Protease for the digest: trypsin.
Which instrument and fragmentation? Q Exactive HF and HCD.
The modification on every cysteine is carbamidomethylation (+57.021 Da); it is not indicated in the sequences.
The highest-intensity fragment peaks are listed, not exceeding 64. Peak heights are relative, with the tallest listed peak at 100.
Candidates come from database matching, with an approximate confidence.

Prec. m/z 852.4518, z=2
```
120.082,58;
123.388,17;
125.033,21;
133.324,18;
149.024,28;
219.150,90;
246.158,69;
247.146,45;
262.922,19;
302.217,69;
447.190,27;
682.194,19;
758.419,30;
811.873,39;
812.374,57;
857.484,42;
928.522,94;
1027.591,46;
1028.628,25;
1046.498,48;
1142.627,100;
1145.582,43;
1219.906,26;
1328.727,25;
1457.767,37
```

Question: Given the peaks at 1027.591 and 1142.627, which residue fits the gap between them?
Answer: The match is aspartate (D): gap 115.036, residue mass 115.027.

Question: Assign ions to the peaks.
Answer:
120.082	Imm-F
219.150	a(2)
246.158	y(2)
247.146	b(2)
758.419	y(7)
857.484	y(8)
928.522	y(9)
1027.591	y(10)
1142.627	y(11)
1328.727	y(13)
1457.767	y(14)

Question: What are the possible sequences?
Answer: FVESVDVAVNLGIDAR
Conf.: 0.99
Next best: n/a

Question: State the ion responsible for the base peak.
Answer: mz=1142.627; ion=y(11); description=the last 11 residues (DVAVNLGIDAR), charge 1+

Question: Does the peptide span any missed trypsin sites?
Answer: Count: 0.

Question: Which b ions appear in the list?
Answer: b2.

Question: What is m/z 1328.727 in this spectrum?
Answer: At m/z 1328.727 the ion is y(13), which denotes the last 13 residues (SVDVAVNLGIDAR), charge 1+.